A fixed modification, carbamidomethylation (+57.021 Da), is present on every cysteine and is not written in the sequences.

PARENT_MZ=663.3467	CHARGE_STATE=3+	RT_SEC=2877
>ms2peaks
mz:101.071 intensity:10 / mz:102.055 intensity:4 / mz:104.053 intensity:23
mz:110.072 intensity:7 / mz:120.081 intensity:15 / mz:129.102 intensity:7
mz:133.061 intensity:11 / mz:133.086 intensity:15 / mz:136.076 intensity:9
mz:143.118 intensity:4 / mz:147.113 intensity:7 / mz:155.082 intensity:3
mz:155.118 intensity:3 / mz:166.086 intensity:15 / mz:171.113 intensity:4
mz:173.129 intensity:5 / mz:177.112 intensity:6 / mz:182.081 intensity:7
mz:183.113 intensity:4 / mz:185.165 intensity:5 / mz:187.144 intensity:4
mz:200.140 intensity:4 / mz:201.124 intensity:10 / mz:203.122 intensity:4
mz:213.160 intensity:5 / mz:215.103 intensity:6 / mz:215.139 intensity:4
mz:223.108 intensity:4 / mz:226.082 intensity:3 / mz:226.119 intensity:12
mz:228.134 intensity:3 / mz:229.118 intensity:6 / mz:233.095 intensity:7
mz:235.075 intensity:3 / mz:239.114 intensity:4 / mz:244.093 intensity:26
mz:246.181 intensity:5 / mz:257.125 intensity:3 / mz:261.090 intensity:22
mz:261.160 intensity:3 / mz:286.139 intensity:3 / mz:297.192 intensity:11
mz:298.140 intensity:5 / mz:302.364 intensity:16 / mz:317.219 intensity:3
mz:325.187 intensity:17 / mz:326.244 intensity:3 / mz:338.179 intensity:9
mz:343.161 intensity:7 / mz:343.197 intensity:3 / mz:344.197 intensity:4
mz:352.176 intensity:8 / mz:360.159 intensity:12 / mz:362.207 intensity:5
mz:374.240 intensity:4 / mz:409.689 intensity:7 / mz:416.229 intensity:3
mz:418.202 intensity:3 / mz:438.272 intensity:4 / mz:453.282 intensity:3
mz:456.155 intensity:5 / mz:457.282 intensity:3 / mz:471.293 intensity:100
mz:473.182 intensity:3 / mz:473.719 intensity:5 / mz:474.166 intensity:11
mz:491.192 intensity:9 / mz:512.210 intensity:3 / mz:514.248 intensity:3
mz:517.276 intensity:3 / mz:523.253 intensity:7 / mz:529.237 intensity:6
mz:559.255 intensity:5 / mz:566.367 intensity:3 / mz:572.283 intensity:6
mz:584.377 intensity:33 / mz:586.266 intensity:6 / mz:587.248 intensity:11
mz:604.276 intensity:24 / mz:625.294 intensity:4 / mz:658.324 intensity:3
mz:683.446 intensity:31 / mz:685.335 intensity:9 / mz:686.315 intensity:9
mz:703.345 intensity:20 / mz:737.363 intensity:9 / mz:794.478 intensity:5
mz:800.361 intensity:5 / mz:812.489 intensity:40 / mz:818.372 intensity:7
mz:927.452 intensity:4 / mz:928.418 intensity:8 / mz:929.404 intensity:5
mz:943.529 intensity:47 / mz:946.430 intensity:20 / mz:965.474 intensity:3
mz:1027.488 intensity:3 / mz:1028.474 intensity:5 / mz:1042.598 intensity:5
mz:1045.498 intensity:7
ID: QQSM(ox)LVDQVMEVLPGAVK
Probability: 0.99
Mods: oxidation on M4
Chemical formula: C85H146N22O28S2
Matched intensity: 70%
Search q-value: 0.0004
Protein match: Protein-export membrane protein SecF (secF, Q5ZU08)
Location: 98-115
Observed mass: 1987.018 Da
Order not shown by the fragments: S3-M4
Peak annotations: y1 (147.113), y2 (246.181), y3 (317.219), y4 (374.240), y5 (471.293), y6 (584.377), y7 (683.446), y8 (812.489), y9 (943.529), y10 (1042.598), b2 (257.125), b4 (491.192), b5 (604.276), b6 (703.345), b7 (818.372), b8 (946.430), b9 (1045.498), y1-H2O (129.102), y8-H2O (794.478), b2-H2O (239.114), b4-H2O (473.182), b4-NH3 (474.166), b5-H2O (586.266), b5-NH3 (587.248), b6-H2O (685.335), b6-NH3 (686.315), b7-H2O (800.361), b8-H2O (928.418), b8-NH3 (929.404), b9-H2O (1027.488), b9-NH3 (1028.474), a1 (101.071), int. AV-CO (143.118), int. PG (155.082), int. AV (171.113), int. LV-CO (185.165), int. QV-CO (200.140), int. EV-CO (201.124), int. LV (213.160), int. VD (215.103), int. PGA (226.119), int. QV (228.134), int. EV (229.118), int. ME-CO (233.095), int. SM(ox) (235.075), int. DQ (244.093), int. ME (261.090), int. PGAV (325.187), int. VDQ (343.161), int. VME (360.159), Imm-E (102.055), Imm-M (104.053)

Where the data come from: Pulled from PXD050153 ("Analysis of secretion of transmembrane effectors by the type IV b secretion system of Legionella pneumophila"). Organism(s): Legionella pneumophila. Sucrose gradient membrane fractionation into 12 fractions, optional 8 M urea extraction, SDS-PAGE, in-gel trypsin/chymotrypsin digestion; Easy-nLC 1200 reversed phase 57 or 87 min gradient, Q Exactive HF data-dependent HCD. The proteins were cleaved with trypsin. Fragmentation: HCD.